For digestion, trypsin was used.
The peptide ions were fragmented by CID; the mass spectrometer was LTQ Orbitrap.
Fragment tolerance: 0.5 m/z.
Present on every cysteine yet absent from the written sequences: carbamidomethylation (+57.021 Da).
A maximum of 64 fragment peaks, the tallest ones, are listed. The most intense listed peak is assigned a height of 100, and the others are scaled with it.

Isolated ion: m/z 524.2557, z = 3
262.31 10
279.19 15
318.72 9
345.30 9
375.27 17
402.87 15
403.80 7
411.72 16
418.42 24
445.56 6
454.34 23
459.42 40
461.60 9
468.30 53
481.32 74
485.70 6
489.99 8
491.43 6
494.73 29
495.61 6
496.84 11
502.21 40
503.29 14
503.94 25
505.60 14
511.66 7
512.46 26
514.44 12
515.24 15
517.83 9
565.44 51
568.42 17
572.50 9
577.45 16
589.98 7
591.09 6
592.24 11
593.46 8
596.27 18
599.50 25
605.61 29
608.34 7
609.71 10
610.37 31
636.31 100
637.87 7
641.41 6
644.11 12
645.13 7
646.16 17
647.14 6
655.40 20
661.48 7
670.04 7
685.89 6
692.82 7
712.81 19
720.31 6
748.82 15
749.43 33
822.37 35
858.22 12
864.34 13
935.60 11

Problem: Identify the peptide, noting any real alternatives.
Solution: SIHGQSPDIAM[Oxidation]GVDK
Conf.: 0.99
Other contenders: nothing close

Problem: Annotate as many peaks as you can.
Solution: 262.31 b5++ or y2 | 318.72 y6++ | 345.30 b7-H2O++ | 375.27 y7++ | 402.87 b8-H2O++ | 411.72 b8++ | 418.42 y4 | 459.42 b9-H2O++ | 468.30 b9++ | 481.32 y9++ | 503.94 b10++ | 565.44 y5 | 568.42 b11-H2O++ | 577.45 b11++ | 608.34 y12-H2O++ | 610.37 b6 | 636.31 y6 | 655.40 b13++ | 685.89 y13++ | 712.81 b14++ | 749.43 y7 | 822.37 b8 | 864.34 y8 | 935.60 b9

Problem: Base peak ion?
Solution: Ion: y6. m/z: 636.31. Corresponds to the last 6 residues (AMGVDK), charge 1+.

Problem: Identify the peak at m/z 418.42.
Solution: What appears at m/z 418.42 is y4, namely the last 4 residues (GVDK), charge 1+.

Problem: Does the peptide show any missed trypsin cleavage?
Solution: No missed cleavages.

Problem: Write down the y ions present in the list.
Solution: y4, y5, y6, y7, y8, y9 and y13.